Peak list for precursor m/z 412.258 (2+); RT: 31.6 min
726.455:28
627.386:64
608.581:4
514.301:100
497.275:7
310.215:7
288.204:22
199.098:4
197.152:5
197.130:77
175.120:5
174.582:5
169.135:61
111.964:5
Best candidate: PVIPELR (moderate, 65%) or PVLPELR (very weak, 35%)
Assigned peaks (top candidate): 169.135 is a2, 175.120 is y1, 197.130 is b2, 288.204 is y2, 310.215 is b3, 497.275 is y4-17, 514.301 is y4, 627.386 is y5, 726.455 is y6

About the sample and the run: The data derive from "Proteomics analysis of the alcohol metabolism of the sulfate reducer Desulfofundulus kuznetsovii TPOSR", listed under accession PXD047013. The material is from Desulfofundulus sp. TPOSR. The proteins were cleaved with trypsin. MS/MS on Orbitrap Exploris 480, fragmentation by HCD.